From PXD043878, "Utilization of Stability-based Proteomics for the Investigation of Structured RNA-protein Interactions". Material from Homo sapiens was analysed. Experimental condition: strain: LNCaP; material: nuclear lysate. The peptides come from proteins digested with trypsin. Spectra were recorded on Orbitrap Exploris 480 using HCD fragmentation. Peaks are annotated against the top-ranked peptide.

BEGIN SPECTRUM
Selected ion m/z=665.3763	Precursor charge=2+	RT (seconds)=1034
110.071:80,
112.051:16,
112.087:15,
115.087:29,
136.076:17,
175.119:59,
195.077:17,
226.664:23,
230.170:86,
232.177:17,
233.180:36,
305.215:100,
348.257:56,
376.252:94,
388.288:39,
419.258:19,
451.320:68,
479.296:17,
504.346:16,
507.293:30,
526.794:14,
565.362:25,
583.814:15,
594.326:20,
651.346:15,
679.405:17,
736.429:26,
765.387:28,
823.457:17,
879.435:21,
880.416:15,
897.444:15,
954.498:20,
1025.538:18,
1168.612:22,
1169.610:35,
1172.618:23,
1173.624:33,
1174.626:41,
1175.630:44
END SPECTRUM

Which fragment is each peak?
451.320: y1 +K[TMTpro]; 565.362: y2 +N; 679.405: y3 +N; 736.429: y4 +G; 823.457: y5 +S; 954.498: y6 +M; 376.252: b1 +[TMTpro]-A; 507.293: b2 +M; 594.326: b3 +S; 651.346: b4 +G; 765.387: b5 +N; 879.435: b6 +N; 348.257: a1; 479.296: a2; 305.215: cleaved tag

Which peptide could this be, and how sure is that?
[TMTpro]-AMSGNNK[TMTpro]
Confidence in the match: near certain
Also possible: nothing close

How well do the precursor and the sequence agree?
The expected m/z is 665.3757, making the error +1.0 ppm.

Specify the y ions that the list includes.
y1, y2, y3, y4, y5 and y6.